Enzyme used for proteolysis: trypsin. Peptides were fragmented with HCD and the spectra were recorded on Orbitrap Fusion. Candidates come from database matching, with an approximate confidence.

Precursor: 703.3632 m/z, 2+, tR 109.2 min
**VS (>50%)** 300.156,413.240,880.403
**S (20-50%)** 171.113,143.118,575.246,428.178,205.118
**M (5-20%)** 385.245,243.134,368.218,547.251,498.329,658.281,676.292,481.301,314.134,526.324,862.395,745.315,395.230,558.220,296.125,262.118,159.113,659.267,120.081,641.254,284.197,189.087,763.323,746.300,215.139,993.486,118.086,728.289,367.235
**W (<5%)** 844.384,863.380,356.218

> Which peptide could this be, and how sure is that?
{"GLELIPSENFTSV": "99%"}

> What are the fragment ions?
m/z 118.09: y1
m/z 120.08: Imm-F
m/z 143.12: a2
m/z 171.11: b2
m/z 189.09: internal TS
m/z 205.12: y2
m/z 215.14: internal LE-CO
m/z 243.13: internal LE
m/z 262.12: internal NF
m/z 296.13: internal PSE-H2O
m/z 300.16: b3
m/z 314.13: internal PSE
m/z 356.22: internal LEL
m/z 385.25: a4
m/z 395.23: b4-H2O
m/z 413.24: b4
m/z 428.18: internal PSEN
m/z 498.33: a5
m/z 526.32: b5
m/z 575.25: internal PSENF
m/z 676.29: internal PSENFT
m/z 862.40: y8-H2O
m/z 863.38: y8-NH3
m/z 880.40: y8
m/z 993.49: y9

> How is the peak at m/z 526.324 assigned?
Ion b5 is the peak at m/z 526.324: the first 5 residues (GLELI), charge 1+.

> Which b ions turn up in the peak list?
b2, b3, b4 and b5.

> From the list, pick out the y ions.
y1, y2, y8 and y9.